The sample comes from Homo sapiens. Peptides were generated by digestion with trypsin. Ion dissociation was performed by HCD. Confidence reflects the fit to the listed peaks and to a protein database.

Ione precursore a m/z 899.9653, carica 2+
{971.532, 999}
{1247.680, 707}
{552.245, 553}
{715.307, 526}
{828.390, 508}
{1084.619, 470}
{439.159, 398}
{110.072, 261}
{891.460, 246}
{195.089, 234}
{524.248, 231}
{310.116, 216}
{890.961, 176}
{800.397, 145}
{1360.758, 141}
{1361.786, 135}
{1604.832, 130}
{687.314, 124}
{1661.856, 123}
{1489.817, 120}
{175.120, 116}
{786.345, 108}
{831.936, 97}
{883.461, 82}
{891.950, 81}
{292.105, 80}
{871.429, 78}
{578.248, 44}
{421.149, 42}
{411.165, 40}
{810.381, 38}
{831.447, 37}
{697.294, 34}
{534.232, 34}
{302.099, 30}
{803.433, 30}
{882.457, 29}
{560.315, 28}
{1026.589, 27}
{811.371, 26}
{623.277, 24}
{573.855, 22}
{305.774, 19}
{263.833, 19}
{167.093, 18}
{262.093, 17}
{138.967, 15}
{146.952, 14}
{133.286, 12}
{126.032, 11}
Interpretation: HGDEIYIAPSGVQKER
Assignment confidence: 99%
Molecular formula: C78H123N23O26
Monoisotopic mass: 1797.9010 Da
Explained intensity: 89%
Backbone bonds with an ion: 10 of 15
Source protein: Methylthioribulose-1-phosphate dehydratase (APIP, Q96GX9)
Protein positions: 52-67
Protein's organism: Homo sapiens
Measured neutral mass: 1797.916 Da
Peak labels: imm H (110.072), a2 (167.093), y1 (175.120), b2 (195.089), b3-18 (292.105), int. GDE (302.099), b3 (310.116), a4 (411.165), b4-18 (421.149), b4 (439.159), a5 (524.248), b5-18 (534.232), b5 (552.245), y4 (560.315), a6 (687.314), b6-18 (697.294), b6 (715.307), a7 (800.397), y7 (803.433), b7-18 (810.381), b7 (828.390), y8-17 (883.461), parent-18(2+) (890.961), parent-18(2+)+i (891.460), y9 (971.532), y10 (1084.619), y11 (1247.680), y12 (1360.758), y13 (1489.817), y14 (1604.832), y15 (1661.856)